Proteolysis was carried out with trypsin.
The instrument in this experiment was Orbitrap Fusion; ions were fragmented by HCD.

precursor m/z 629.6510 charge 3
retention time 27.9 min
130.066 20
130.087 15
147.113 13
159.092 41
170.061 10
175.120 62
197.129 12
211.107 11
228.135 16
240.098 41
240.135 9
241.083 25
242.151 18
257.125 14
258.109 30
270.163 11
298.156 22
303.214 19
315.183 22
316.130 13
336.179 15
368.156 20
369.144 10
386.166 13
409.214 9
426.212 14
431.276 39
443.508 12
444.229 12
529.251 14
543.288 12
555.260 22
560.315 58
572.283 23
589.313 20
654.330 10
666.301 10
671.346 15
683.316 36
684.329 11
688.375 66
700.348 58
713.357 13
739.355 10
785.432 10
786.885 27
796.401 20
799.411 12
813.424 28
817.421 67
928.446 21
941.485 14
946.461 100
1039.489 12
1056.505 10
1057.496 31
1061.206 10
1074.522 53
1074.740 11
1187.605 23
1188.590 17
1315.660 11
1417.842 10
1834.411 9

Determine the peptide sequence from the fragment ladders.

The precursor ion at m/z 629.6510 carries charge 3+, so its neutral mass is 1885.931 Da.

y fragments, read from the C-terminus, starting with one water and one proton (19.018):
y1 175.120: +156.102 = R
y2 303.214: +128.094 = K
y3 431.276: +128.062 = Q
y4 560.315: +129.039 = E
y5 688.375: +128.060 = Q
y6 817.421: +129.046 = E
y7 946.461: +129.040 = E
y8 1074.522: +128.061 = Q
y9 1187.605: +113.083 = L/I
y10 1315.660: +128.055 = Q
From the final y ion to the full peptide (MH+): 571.28 = unidentified residues

Series: b; read from: N-terminus; start: a proton (1.007):
b2 315.183: +314.176 = tentatively K + W, order unknown
b3 444.229: +129.046 = E
b4 572.283: +128.054 = Q
b5 700.348: +128.065 = Q
b6 813.424: +113.076 = L/I
b7 941.485: +128.061 = Q

Sequence with mass gaps: [314.176]EQQLQEEQEQKR. Each L may be isoleucine.

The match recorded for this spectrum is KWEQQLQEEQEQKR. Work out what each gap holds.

Gap 314.176 -> KW (314.174)
The peptide's calculated mass is 1885.928 Da.

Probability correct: 99%
Marked peaks:
ion	m/z
y7	946.46
y6	817.42
y5	688.38
y1	175.12
y4	560.32
b5	700.35
y8	1074.52
int EQ-H2O	240.10
W immonium	159.09
y3	431.28
b5-NH3	683.32
y8-NH3	1057.50
int EQ	258.11
b6	813.42
y12++	786.89
b4	572.28
y9	1187.61
b2	315.18
b2-NH3	298.16
b4-NH3	555.26
y7-H2O	928.45
int EQQ-H2O	368.16
b6-NH3	796.40
y2	303.21
int QL	242.15
y5-NH3++	336.18
y5-NH3	671.35
int QQ	257.13
b3-H2O	426.21
y8-NH3++	529.25
b7	941.49
int EQQ	386.17
int WE	316.13
y11-H2O++	713.36
y4-NH3	543.29
y6-H2O	799.41
b3	444.23
y10	1315.66
a6	785.43
y8-H2O	1056.51
y6++	409.21